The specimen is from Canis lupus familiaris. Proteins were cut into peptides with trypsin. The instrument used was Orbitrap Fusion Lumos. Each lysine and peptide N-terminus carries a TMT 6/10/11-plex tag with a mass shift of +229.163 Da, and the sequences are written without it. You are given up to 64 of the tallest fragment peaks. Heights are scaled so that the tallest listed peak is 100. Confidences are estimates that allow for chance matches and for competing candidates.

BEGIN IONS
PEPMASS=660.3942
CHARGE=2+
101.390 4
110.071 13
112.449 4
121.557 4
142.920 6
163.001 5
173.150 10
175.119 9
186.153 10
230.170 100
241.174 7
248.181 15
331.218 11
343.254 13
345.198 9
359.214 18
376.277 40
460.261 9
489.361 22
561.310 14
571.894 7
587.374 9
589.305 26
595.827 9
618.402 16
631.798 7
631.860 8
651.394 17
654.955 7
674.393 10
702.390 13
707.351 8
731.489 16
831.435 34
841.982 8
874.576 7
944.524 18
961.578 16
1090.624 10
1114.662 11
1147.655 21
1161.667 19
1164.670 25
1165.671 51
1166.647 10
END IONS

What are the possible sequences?
ETELELK
Reliability: 99%

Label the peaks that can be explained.
230.170: whole tag
331.218: a1
359.214: b1
376.277: y1
460.261: b2
489.361: y2
561.310: a3
589.305: b3
618.402: y3
651.394: precursor-H2O^2
674.393: a4
702.390: b4
731.489: y4
831.435: b5
944.524: b6
961.578: y6

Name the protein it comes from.
Septin 8 (SEPTIN8, A0A8P0T842), residues 672 to 678.